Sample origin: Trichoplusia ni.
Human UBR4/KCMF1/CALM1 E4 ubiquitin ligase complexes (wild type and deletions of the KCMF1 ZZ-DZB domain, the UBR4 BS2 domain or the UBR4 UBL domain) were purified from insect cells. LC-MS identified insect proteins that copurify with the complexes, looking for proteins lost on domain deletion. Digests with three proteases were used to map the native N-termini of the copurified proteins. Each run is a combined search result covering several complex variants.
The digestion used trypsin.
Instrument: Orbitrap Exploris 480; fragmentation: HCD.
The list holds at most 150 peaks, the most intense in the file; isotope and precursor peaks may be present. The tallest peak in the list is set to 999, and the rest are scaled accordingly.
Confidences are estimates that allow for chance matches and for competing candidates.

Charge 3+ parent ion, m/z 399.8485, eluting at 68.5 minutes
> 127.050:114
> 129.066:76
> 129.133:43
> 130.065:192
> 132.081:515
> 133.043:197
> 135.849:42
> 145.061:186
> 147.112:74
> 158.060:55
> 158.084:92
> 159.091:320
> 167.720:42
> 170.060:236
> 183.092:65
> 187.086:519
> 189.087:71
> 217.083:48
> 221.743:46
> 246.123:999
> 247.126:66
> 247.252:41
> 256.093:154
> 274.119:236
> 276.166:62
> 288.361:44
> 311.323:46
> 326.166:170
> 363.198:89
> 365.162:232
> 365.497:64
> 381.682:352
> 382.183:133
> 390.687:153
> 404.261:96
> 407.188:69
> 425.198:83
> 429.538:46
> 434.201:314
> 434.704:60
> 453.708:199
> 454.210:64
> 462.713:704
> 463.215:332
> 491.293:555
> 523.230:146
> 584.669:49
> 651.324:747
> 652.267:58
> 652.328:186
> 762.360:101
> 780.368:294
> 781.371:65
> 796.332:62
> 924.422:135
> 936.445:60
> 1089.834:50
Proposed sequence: SWGSEC[Carbamidomethyl]STRK
P(correct): 99%
Mods: carbamidomethylation on C6
Explained intensity: 69%
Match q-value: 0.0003
Measured neutral mass: 1196.524 Da
Termini: one end was not made by the enzyme
Peak labels: int(GS-H2O) 127.050 | imm(C(cam)) 133.043 | int(GS) 145.061 | y1 147.112 | imm(W) 159.091 | int(ST) 189.087 | int(SE) 217.083 | a2 246.123 | a2 13C 247.126 | b2 274.119 | y5²⁺ 326.166 | y6-H2O²⁺ 381.682 | y6-H2O²⁺ 13C 382.183 | y6²⁺ 390.687 | y3 404.261 | y7-H2O²⁺ 425.198 | y7²⁺ 434.201 | y7²⁺ 13C 434.704 | y8-H2O²⁺ 453.708 | y8-H2O²⁺ 13C 454.210 | y8²⁺ 462.713 | y8²⁺ 13C 463.215 | y4 491.293 | y5 651.324 | y5 13C 652.328 | y6-H2O 762.360 | y6 780.368 | y6 13C 781.371 | y8 924.422